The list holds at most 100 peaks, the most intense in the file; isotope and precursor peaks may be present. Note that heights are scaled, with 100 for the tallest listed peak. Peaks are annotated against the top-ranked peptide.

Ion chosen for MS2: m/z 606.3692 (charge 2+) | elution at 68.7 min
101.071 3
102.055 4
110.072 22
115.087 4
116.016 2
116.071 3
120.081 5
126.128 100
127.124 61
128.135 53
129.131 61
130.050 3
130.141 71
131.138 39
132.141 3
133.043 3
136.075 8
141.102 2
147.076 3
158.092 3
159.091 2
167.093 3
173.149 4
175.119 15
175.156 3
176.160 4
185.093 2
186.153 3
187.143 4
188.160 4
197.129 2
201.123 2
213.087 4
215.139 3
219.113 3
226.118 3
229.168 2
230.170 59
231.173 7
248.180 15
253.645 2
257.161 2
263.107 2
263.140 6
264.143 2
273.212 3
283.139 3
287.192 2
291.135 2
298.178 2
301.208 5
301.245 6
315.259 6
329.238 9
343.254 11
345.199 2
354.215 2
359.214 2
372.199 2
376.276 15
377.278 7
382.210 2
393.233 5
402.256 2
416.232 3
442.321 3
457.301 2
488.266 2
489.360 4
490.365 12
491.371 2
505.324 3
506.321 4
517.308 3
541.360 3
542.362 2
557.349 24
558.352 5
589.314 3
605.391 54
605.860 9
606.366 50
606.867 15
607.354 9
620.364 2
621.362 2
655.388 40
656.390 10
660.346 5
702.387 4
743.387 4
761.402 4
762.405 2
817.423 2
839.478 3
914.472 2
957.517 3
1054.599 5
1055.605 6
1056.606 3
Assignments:
- immonium Q, 101.071
- reporter ion, 126.128
- reporter ion, 127.124
- reporter ion, 128.135
- reporter ion, 129.131
- reporter ion, 130.141
- reporter ion, 131.138
- reporter ion+i, 132.141
- y1-17, 158.092
- y1, 175.119
- intact tag, 230.170
- intact tag+i, 231.173
- y2-17, 257.161
- PQG internal, 283.139
- a1, 301.245
- b1, 329.238
- PQGV internal, 382.210
- b2, 442.321
- b3, 557.349
- b3+i, 558.352
- p^2, 606.366
- p^2+i, 606.867
- y6, 655.388
- y6+i, 656.390
- b6, 839.478
Sequence: [TMT6plex]-VLDPQGVVR
Match confidence: 98%
Molecular formula: C51[13C]4H95N14[15N]O15
Calculated mass: 1210.7237 Da
Share of listed intensity explained: 64%
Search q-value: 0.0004
Source protein: Fc gamma binding protein (FCGBP, A0A3Q2I7S8)
Location: 784-792
Precursor neutral mass: 1210.724 Da

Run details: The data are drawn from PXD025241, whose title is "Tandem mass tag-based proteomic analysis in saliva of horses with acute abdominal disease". Organism(s): Equus caballus. Conditions of this sample: material: saliva; mixed conditions: acute abdominal disease and healthy horses with pooled internal standard. Digestion of the proteins employed trypsin. Instrument | Q Exactive Plus.